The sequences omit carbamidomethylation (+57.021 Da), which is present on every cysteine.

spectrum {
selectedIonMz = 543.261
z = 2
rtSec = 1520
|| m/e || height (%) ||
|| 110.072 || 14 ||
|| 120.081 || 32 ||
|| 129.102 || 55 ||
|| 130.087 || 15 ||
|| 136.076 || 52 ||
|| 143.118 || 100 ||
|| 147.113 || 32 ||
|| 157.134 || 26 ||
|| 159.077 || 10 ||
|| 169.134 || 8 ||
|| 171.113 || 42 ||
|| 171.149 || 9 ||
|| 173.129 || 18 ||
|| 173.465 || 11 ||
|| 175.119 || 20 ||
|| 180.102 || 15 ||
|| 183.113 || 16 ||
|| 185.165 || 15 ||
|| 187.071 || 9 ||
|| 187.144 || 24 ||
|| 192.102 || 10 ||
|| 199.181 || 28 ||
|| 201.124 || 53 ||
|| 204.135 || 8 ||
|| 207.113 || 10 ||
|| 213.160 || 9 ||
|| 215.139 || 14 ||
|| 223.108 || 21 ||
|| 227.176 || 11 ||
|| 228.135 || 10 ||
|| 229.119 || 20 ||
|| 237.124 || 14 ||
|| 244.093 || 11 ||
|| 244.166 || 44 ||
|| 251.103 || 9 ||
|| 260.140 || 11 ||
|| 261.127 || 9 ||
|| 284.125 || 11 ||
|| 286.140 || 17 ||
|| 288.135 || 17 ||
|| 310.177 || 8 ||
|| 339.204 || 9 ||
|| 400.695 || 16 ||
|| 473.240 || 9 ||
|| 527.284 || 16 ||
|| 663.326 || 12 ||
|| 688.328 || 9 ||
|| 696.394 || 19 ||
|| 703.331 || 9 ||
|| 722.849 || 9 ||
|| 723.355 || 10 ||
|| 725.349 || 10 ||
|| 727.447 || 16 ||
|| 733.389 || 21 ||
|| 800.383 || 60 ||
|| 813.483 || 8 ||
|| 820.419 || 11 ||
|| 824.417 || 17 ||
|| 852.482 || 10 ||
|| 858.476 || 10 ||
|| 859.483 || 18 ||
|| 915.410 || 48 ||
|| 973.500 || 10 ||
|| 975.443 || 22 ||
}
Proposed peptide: AVDPTEYYK (confidence 0.99)
PTMs: none | Intensity explained: 37% | Backbone bonds with an ion: 6 of 8 | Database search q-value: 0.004 | Observed mass: 1084.507 Da | Order taken from the database: A1-V2, T5-E6
Interpreted peaks:
m/z 129.102: y1-H2O
m/z 130.087: y1-NH3
m/z 136.076: imm. Y
m/z 143.118: a2
m/z 147.113: y1
m/z 171.113: b2
m/z 286.140: b3
m/z 310.177: y2
m/z 400.695: y6++
m/z 473.240: y3
m/z 703.331: y5
m/z 800.383: y6
m/z 915.410: y7

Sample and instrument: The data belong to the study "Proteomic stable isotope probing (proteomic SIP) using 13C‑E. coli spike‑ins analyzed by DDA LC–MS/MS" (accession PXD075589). The enzyme used for digestion was trypsin. The fragmentation method was HCD, and the measurements were made on Orbitrap Fusion.